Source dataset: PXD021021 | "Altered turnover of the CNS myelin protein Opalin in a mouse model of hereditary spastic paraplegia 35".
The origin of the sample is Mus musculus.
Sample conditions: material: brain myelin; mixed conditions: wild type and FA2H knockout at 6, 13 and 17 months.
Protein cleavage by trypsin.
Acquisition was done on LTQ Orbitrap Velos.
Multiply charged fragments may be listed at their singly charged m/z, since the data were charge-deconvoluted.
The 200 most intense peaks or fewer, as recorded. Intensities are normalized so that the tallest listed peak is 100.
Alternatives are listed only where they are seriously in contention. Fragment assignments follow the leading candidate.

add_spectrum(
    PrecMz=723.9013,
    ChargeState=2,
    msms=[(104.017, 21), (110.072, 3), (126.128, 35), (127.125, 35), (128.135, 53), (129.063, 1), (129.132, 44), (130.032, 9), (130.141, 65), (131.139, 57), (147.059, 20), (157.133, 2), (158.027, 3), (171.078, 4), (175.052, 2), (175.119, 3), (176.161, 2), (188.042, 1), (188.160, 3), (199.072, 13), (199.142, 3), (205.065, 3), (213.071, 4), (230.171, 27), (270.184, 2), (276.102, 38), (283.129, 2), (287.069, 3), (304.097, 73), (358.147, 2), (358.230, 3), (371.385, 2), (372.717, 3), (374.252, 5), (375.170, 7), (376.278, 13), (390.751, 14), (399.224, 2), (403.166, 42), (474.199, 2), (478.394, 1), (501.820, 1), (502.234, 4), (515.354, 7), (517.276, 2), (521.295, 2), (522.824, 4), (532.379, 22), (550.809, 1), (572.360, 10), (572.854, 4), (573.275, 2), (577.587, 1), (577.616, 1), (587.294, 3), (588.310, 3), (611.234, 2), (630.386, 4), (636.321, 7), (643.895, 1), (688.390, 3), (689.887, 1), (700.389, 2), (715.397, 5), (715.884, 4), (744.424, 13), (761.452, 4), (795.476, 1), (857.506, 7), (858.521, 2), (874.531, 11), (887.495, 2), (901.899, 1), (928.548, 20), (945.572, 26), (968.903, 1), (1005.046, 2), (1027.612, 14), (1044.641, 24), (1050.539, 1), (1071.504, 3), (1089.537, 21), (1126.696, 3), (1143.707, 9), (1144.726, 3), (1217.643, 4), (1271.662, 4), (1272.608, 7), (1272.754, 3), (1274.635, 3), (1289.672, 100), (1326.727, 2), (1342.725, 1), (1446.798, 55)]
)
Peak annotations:
y1	376.278
y2	532.379
y4	761.452
y5	874.531
y6	945.572
y7	1044.641
y7^2	522.824
y8	1143.707
y8^2	572.360
y9	1272.754
b2	304.097
b3	403.166
b4	502.234
b5	573.275
y2-17	515.354
y3-17	630.386
y4-17	744.424
y5-17	857.506
y6-17	928.548
y7-17	1027.612
a1	147.059
a2	276.102
a3	375.170
precursor-17^2	715.397
precursor	1446.798
internal VVA	270.184
internal EVVA	399.224
cleaved tag	230.171
reporter ion	126.128
reporter ion	127.125
reporter ion	128.135
reporter ion	129.132
reporter ion	130.141
reporter ion	131.139
Suggested sequence: C[+71.0371]EVVALNDRK[+229.1629] - 0.99
Chemical formula: C58[13C]4H108N17[15N]O19S
Monoisotopic mass: 1445.7863 Da
Precursor error: +1.2 ppm
Backbone bonds with an ion: 8 of 9
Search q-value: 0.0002
From protein: Junctional adhesion molecule C (Jam3, Q9D8B7)
Species: Mus musculus
Precursor neutral mass: 1445.788 Da
Residues whose order the peaks leave open: N7-D8